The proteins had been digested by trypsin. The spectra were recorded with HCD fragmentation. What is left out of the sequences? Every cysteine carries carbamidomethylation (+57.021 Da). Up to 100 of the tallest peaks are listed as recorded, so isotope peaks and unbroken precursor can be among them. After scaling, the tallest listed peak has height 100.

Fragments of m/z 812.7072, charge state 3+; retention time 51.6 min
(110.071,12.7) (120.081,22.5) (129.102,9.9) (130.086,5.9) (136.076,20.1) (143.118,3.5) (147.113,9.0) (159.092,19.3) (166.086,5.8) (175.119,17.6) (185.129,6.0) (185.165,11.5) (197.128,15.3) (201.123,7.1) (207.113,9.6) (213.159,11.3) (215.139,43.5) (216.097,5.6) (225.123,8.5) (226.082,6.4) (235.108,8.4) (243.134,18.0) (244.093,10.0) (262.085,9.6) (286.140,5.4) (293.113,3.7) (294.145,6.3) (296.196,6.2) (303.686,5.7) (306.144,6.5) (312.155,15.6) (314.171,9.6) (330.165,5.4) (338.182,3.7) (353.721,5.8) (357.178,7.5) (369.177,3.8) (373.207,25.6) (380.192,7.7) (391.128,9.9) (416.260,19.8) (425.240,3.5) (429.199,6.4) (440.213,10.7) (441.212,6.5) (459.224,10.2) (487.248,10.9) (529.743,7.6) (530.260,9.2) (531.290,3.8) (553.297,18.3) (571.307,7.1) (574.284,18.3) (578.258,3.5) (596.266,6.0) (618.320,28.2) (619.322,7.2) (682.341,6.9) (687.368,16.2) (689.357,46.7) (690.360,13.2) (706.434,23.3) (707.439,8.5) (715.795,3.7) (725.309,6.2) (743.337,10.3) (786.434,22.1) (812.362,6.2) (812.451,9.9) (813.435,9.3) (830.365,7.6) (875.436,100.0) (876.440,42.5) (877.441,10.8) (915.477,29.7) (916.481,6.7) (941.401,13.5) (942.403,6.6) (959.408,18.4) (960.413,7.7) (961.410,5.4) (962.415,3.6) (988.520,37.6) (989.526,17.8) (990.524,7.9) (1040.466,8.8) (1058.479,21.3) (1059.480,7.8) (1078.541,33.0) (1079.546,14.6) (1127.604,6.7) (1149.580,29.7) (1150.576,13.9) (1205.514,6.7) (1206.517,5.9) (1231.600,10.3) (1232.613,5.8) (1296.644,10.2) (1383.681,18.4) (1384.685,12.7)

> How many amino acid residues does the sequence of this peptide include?
A total of 20 residues.

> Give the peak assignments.
* 110.071 = immonium H
* 120.081 = immonium F
* 159.092 = immonium W
* 175.119 = y1
* 207.113 = int FS-CO
* 215.139 = a2
* 216.097 = int NE-CO
* 225.123 = b2-H2O
* 226.082 = int NE-H2O
* 235.108 = int FS
* 243.134 = b2
* 244.093 = int NE
* 262.085 = int M[+15.9949]N
* 338.182 = int LHS
* 357.178 = int NEI
* 380.192 = b3
* 391.128 = int M[+15.9949]NE
* 416.260 = y3
* 529.743 = b9 2+
* 531.290 = y4
* 578.258 = b5-H2O
* 596.266 = b5
* 618.320 = y5
* 619.322 = y5 isotope
* 689.357 = y6
* 690.360 = y6 isotope
* 715.795 = b12-H2O 2+
* 743.337 = b6
* 830.365 = b7
* 875.436 = y7
* 876.440 = y7 isotope
* 877.441 = y7 2nd isotope
* 941.401 = b8-H2O
* 942.403 = b8-H2O isotope
* 959.408 = b8
* 960.413 = b8 isotope
* 961.410 = b8 2nd isotope
* 962.415 = b8 3rd isotope
* 988.520 = y8
* 989.526 = y8 isotope
* 990.524 = y8 2nd isotope
* 1040.466 = b9-H2O
* 1058.479 = b9
* 1059.480 = b9 isotope
* 1205.514 = b10
* 1206.517 = b10 isotope
* 1231.600 = y10
* 1232.613 = y10 isotope

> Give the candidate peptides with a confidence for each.
- ELHSEFSEVM[+15.9949]NEIWASDQIR [very strong, 99%]

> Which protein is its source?
Trifunctional enzyme subunit alpha, mitochondrial (HADHA, P40939, Homo sapiens), residues 67 to 86.

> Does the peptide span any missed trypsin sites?
No site was missed.

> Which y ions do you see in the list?
y1, y3, y4, y5, y6, y7, y8 and y10.

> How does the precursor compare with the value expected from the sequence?
Theoretical m/z 812.7094; mass error -2.7 ppm.